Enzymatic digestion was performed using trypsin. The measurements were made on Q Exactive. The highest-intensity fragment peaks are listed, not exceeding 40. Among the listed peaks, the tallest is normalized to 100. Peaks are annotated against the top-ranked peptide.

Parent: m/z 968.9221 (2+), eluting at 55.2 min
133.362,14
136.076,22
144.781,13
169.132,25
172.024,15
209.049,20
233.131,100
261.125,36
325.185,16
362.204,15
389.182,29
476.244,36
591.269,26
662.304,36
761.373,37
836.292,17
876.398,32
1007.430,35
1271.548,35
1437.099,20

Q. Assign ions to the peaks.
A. {"immonium Y": 136.08, "a2": 233.13, "b2": 261.13, "b3-CH4SO": 325.19, "y4": 362.20, "b3": 389.18, "y5": 476.24, "y6": 591.27, "y7": 662.30, "y8": 761.37, "y9": 876.40, "y10": 1007.43, "y12": 1271.55}

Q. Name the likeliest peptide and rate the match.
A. M(ox)IQNYTYMDVADNSGAK
Confidence: 99%

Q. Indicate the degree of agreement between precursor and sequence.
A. We calculate m/z 968.9244, so the error is -2.4 ppm.

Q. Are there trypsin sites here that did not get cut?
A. The peptide contains none.